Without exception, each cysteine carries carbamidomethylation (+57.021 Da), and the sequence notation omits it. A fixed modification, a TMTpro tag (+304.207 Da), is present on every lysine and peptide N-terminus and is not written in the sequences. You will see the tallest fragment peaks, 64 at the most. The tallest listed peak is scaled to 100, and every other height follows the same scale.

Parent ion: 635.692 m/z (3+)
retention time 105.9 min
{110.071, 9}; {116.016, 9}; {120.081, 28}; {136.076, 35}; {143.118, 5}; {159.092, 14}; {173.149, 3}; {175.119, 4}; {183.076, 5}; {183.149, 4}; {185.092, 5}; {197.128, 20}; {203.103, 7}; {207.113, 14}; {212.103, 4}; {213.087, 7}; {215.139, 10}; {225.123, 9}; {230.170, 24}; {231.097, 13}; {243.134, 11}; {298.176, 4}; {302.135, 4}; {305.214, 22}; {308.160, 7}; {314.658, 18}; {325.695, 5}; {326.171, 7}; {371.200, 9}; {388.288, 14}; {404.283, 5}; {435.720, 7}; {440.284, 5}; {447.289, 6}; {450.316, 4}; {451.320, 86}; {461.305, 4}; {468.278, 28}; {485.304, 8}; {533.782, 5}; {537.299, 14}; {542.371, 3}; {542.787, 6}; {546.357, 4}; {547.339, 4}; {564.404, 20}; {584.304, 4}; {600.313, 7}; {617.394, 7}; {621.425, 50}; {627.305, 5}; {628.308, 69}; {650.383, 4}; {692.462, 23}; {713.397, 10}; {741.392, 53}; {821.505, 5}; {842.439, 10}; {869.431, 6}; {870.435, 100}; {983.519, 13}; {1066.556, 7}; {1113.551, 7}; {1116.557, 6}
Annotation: 451.320: y1 +K; 564.404: y2 +L; 621.425: y3 +G; 692.462: y4 +A; 821.505: y5 +E; 468.278: b1 +Y; 628.308: b2 +C; 741.392: b3 +L; 870.435: b4 +E; 983.519: b5 +L; 1066.556: b6-18; 440.284: a1; 600.313: a2; 713.397: a3; 842.439: a4; 197.128: internal LT-18; 203.103: internal TE-28; 213.087: internal TE-18; 215.139: internal LT; 225.123: internal LE-18; 231.097: internal TE; 243.134: internal LE; 302.135: internal TEA; 136.076: imm. Y; 305.214: tag ion
What it could be:
1. YCLELTEAGLK [99%]
PTMs: only the fixed ones; Elemental formula: C73[13C]14H143N15[15N]4O25S; Calculated mass: 1904.0574 Da; Cleavages seen: 10 of 10; Taxon: Homo sapiens; Neutral mass: 1904.054 Da; Order taken from the database: none

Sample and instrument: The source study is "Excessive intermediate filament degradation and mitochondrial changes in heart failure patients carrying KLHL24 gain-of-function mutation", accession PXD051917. Sample origin: Homo sapiens. Peptides were produced with trypsin as the protease. Instrument: Orbitrap Exploris 480, HCD.